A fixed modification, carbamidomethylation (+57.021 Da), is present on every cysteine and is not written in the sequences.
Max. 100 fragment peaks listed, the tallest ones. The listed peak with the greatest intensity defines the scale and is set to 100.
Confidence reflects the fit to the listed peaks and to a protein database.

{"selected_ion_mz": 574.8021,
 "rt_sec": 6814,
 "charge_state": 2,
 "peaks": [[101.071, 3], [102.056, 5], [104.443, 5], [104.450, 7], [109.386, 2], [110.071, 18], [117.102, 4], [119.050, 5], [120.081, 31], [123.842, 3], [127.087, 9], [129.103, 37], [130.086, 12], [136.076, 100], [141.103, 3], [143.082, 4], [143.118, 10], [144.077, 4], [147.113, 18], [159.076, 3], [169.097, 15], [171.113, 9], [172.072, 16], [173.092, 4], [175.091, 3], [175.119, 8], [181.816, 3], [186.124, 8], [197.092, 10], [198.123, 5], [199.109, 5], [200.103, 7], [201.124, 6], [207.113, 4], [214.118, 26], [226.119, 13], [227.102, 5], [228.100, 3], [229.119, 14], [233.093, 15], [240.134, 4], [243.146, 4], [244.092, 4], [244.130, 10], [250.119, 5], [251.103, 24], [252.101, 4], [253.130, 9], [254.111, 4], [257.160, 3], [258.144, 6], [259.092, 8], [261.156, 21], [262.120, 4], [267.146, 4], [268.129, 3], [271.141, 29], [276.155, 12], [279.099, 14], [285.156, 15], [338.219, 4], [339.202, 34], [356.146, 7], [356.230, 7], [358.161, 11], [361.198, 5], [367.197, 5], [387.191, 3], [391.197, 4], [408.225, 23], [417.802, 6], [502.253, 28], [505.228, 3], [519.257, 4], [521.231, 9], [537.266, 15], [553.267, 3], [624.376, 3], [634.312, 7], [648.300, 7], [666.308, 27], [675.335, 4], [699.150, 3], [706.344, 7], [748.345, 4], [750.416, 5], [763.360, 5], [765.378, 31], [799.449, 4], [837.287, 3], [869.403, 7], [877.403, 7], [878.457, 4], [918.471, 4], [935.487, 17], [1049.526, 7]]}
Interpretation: VNGLVEEFNK, probability 99%
Elemental formula: C51H81N13O17 | Monoisotopic mass: 1147.5873 Da | Intensity explained: 41% | Cleavages seen: 9 of 9 | From protein: sn-glycerol-3-phosphate-binding periplasmic protein UgpB (L490_2727, A0ABR4RK66) | Organism: Bordetella bronchiseptica | Order not fixed by the main ion series: none
Fragment ions: 129.10 (y1-18), 120.08 (Imm-F), 765.38 (y6), 271.14 (b3), 666.31 (y5), 214.12 (b2), 408.23 (y3), 261.16 (y2), 147.11 (y1), 935.49 (y8), 285.16 (internal NGL), 537.27 (y4), 130.09 (y1-17), 358.16 (internal VEE), 197.09 (b2-17), 244.13 (y2-17), 253.13 (b3-18), 186.12 (a2), 648.30 (y5-18), 1049.53 (y9), 102.06 (Imm-E), 367.20 (b4-17), 391.20 (y3-17), 519.26 (y4-18), 878.46 (y7), 243.15 (a3), 254.11 (b3-17), 748.35 (y6-17), 505.23 (internal VEEF)

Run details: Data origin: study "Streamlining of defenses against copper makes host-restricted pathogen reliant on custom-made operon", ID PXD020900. The biological source of the sample is Bordetella bronchiseptica. Recorded for this sample: material: cells; medium: Stainer-Scholte medium. For digestion, trypsin was used. Acquisition was done on Q Exactive.